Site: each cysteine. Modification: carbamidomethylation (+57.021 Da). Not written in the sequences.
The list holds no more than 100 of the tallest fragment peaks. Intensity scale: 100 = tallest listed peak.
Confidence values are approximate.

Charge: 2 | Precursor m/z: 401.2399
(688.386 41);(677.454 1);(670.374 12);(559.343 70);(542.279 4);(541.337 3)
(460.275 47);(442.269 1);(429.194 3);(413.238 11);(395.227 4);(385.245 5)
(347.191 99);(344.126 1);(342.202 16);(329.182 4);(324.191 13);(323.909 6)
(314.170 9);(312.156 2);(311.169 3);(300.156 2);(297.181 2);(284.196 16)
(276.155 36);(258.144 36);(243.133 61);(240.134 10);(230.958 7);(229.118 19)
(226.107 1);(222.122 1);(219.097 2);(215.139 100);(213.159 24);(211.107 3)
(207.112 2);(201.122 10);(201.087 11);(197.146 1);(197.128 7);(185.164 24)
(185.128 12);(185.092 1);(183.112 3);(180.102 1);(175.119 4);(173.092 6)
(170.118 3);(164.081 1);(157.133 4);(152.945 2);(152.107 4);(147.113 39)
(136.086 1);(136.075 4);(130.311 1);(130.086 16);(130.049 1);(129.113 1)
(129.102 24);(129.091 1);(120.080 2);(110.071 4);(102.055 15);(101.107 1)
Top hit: LEVIAEK
Posterior probability: 0.80
Also possible: LEVLAEK (confidence 0.20)
Mass alone cannot separate the I and L versions.
Assignments under the best match:
147.113	y1
276.155	y2
347.191	y3
460.275	y4
559.343	y5
688.386	y6
243.133	b2
342.202	b3
129.102	y1-H2O
130.086	y1-NH3
258.144	y2-H2O
329.182	y3-H2O
442.269	y4-H2O
541.337	y5-H2O
670.374	y6-H2O
324.191	b3-H2O
215.139	a2
157.133	int IA-CO
173.092	int AE-CO
185.128	int IA
185.164	int VI-CO
201.087	int AE
201.122	int EV-CO
211.107	int EV-H2O
213.159	int VI
229.118	int EV
284.196	int VIA
314.170	int IAE
413.238	int EVIA
101.107	K immonium
102.055	E immonium

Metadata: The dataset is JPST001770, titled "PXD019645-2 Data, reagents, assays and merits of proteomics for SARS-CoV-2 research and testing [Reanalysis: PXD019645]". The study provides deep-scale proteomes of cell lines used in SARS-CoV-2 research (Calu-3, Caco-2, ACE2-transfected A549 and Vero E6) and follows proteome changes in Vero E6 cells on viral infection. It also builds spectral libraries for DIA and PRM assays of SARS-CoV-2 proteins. Peptides were produced with trypsin as the protease. Data were collected on Orbitrap Fusion Lumos.